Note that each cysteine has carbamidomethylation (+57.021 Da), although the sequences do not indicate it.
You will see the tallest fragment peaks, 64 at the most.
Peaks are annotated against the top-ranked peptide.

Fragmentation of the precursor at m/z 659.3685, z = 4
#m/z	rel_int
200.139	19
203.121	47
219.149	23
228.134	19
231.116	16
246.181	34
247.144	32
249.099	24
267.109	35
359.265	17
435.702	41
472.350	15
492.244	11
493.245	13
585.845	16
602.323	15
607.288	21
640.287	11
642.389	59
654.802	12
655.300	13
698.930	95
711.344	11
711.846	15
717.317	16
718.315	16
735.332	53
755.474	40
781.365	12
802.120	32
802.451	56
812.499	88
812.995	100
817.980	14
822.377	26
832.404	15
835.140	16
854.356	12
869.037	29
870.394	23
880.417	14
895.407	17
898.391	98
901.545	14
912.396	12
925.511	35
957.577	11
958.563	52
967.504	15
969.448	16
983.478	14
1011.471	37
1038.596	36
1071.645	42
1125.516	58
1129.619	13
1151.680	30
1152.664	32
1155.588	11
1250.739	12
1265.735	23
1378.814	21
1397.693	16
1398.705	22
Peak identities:
y2 +VK	246.181
y3 +L	359.265
y4 +I	472.350
y10 2+	585.845
y11 2+ +L	642.389
y12 2+ +L	698.930
y13 2+ +I	755.474
y14 2+ +N	812.499
y15 2+ +L	869.037
y20 3+	802.120
y21 3+ +V	835.140
b2 +MV	231.116
b6	735.332
b7 +Y	898.391
b8 +L	1011.471
b9 +N	1125.516
y10-H2O	1152.664
b6-H2O	717.317
a2	203.121
a7	870.394
a8	983.478
int LN-CO	200.139
int LN	228.134
int TYLN	492.244
y20 3+ iso1	802.451
y14 2+ iso1	812.995
Suggested sequence: MVSRCTYLNILLQTRSPEILVK
Confidence: secure
Alternative assignments: none close
Modified residues: only the fixed ones
Calculated monoisotopic mass: 2633.4397 Da
Source protein: Serine/threonine-protein phosphatase 1 regulatory subunit 10 (PPP1R10, Q96QC0)
Protein positions: 44-65

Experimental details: Sample: Homo sapiens. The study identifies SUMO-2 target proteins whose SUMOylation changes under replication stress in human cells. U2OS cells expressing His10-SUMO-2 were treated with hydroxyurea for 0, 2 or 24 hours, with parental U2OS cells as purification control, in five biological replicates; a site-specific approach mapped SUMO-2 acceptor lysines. Proteins were digested with trypsin. The experiment used HCD for fragmentation.